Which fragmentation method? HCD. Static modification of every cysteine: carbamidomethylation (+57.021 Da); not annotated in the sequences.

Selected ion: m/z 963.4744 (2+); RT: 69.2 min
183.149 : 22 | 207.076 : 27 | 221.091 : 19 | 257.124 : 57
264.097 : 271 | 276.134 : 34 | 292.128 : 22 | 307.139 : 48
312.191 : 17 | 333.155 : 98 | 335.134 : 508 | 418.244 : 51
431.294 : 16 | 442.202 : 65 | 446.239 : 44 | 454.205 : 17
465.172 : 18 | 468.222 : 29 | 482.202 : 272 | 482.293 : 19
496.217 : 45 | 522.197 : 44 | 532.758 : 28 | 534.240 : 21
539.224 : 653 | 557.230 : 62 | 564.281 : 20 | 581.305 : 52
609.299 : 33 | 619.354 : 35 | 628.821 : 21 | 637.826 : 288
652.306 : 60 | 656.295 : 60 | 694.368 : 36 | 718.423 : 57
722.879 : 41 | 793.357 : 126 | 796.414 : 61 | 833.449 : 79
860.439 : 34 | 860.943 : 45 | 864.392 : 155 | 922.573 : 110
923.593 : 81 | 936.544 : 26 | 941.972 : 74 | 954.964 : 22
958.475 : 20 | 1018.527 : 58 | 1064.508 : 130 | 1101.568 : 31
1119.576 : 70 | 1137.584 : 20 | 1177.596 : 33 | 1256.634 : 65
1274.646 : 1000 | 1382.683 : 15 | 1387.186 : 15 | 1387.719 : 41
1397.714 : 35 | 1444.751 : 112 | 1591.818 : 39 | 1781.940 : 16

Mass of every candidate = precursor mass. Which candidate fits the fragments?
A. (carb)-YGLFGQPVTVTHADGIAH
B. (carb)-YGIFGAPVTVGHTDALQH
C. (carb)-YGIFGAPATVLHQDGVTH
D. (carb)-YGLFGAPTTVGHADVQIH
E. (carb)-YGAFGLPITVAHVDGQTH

E - (carb)-YGAFGLPITVAHVDGQTH.

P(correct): 0.99
Labelled peaks: 257.124 = y_2; 442.202 = y_4; 557.230 = y_5; 656.295 = y_6; 793.357 = y_7; 864.392 = y_8; 1064.508 = y_10; 532.758 = y_10++; 1177.596 = y_11; 1274.646 = y_12; 637.826 = y_12++; 1387.719 = y_13; 694.368 = y_13++; 1444.751 = y_14; 722.879 = y_14++; 1591.818 = y_15; 796.414 = y_15++; 860.439 = y_17++; 207.076 = b_1; 264.097 = b_2; 335.134 = b_3; 482.202 = b_4; 539.224 = b_5; 652.306 = b_6; 1256.634 = y_12-H2O; 628.821 = y_12-H2O++; 307.139 = a_3; 454.205 = a_4; 954.964 = parent-NH3++; 276.134 = int(GAF); 312.191 = int(PIT); 333.155 = int(GAFG); 482.293 = int(PITVA); 619.354 = int(PITVAH); 860.943 = y_17++ iso1